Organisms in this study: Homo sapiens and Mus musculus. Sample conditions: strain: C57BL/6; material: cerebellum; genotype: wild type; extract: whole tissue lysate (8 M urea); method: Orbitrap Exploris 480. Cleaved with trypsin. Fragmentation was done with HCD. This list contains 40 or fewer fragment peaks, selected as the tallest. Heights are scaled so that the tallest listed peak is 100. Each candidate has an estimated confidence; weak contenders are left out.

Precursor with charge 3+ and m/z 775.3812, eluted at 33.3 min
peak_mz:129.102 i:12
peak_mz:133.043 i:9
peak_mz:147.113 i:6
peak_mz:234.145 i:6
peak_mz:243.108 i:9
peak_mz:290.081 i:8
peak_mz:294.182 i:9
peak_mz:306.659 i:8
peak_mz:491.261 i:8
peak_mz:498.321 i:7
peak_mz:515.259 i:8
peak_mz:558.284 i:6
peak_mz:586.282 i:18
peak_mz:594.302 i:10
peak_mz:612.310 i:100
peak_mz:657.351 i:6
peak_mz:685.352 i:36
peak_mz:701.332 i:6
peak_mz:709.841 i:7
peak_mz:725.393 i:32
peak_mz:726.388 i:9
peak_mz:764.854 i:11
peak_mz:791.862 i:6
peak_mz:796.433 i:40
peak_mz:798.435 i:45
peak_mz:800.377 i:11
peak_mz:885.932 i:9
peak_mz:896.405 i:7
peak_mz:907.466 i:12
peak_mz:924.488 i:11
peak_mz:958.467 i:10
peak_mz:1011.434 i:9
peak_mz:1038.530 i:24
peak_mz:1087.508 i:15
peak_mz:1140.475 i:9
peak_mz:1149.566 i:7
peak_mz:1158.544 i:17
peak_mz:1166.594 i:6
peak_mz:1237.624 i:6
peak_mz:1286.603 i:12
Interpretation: KDDGGIVIC(cam)EAQNQALPSGHSK
Assignment confidence: near certain
Modified residues: carbamidomethylation on C9
Monoisotopic mass: 2323.1227 Da
Precursor error: -0.4 ppm
Explained intensity: 85%
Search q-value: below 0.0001
Protein's organism: Mus musculus
Precursor neutral mass: 2323.122 Da
Order not fixed by the main ion series: K1-I6, S18-H20
Peak identities:
* 147.113 = y(1)
* 234.145 = y(2)
* 515.259 = y(5)
* 612.310 = y(6)
* 306.659 = y(6)++
* 725.393 = y(7)
* 796.433 = y(8)
* 924.488 = y(9)
* 1038.530 = y(10)
* 1166.594 = y(11)
* 1237.624 = y(12)
* 586.282 = b(6)
* 685.352 = b(7)
* 798.435 = b(8)
* 958.467 = b(9)
* 1087.508 = b(10)
* 1158.544 = b(11)
* 1286.603 = b(12)
* 764.854 = b(14)++
* 800.377 = b(15)++
* 129.102 = y(1)-H2O
* 594.302 = y(6)-H2O
* 907.466 = y(9)-NH3
* 1149.566 = y(11)-NH3
* 791.862 = b(15)-NH3++
* 558.284 = a(6)
* 243.108 = internal QN
* 290.081 = internal C(cam)E
* 133.043 = Imm-C(cam)